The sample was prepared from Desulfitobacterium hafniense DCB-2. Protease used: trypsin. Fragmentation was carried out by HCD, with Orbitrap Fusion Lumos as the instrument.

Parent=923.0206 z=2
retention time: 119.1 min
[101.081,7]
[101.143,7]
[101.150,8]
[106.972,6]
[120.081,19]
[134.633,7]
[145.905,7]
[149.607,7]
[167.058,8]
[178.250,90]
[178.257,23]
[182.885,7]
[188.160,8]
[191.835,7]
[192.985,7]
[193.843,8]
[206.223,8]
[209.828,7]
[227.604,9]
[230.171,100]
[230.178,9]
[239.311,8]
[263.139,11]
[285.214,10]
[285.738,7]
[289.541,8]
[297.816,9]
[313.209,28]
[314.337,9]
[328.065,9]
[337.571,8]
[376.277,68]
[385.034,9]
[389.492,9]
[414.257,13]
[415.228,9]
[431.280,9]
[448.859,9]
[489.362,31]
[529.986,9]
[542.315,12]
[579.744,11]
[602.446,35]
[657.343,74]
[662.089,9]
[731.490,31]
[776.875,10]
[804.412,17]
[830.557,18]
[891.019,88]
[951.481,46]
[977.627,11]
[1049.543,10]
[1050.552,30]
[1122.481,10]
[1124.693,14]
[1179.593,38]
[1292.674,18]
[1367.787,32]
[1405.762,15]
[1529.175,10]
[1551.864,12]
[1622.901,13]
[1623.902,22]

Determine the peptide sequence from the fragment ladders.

The neutral mass of the precursor (m/z 923.0206, 2+) is 1844.027 Da.

Reading from the C-terminal end, the y series starts at water plus a proton (19.018):
y1 376.277: +357.259 = K(+229.16)
y2 489.362: +113.085 = L/I
y3 602.446: +113.084 = L/I
y4 731.490: +129.044 = E
y5 830.557: +99.067 = V
y6 977.627: +147.070 = F
y7 1124.693: +147.066 = F
y9 1367.787: +243.094 = a mass that would fit D + Q, or E + N, or G + W
Gap from the last y ion to MH+: 477.25 = a mass that would fit M(+15.99) + T, after taking off the terminal +229.16

So far the sequence reads [gap 477.25][gap 243.094]FFVELLK(tmt), with masses in place of the unread parts. Leu and Ile weigh the same, so both are written L.

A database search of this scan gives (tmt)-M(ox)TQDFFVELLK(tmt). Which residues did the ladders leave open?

(tmt)-M(ox)T weighs 477.246, for the gap of 477.25.
QD weighs 243.086, for the gap of 243.094.
Calculated mass 1844.016 Da; observed 1844.027 Da.

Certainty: 99%
Annotated peaks: 120.08 (immonium F), 230.17 (whole tag), 376.28 (y1), 414.26 (b2-CH4SO), 489.36 (y2), 542.32 (b3-CH4SO), 602.45 (y3), 657.34 (b4-CH4SO), 731.49 (y4), 804.41 (b5-CH4SO), 830.56 (y5), 891.02 (p-CH4SO++), 951.48 (b6-CH4SO), 977.63 (y6), 1050.55 (b7-CH4SO), 1124.69 (y7), 1179.59 (b8-CH4SO), 1292.67 (b9-CH4SO), 1367.79 (y9), 1405.76 (b10-CH4SO)